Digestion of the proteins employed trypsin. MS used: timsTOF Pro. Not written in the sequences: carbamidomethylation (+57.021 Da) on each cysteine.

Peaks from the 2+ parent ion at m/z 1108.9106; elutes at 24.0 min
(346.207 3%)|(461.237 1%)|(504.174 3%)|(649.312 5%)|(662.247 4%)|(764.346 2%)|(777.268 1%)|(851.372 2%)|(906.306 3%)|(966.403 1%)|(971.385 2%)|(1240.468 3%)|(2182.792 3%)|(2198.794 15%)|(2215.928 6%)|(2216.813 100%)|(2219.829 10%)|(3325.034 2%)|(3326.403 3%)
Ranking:
* DCLDGTDEANCDSDSTDAQK [99%]
Modifications: only the fixed ones
Precursor mass error: -2.3 ppm
Bonds covered: 12 of 19
Protein: Prolow-density lipoprotein receptor-related protein 1 isoform X1 (LOC106580049, A0A1S3NKZ3)
Measured neutral mass: 2215.807 Da
Residues whose order the peaks leave open: D1-C2, L3-D4, G5-T6, N10-C11, S15-T16, A18-K20
Peak annotations: y3 346.207; y4 461.237; b4 504.174; y6 649.312; b6 662.247; y7 764.346; b7 777.268; y8 851.372; b8 906.306; y9 966.403; y18^2 971.385; y11 1240.468; precursor 2216.813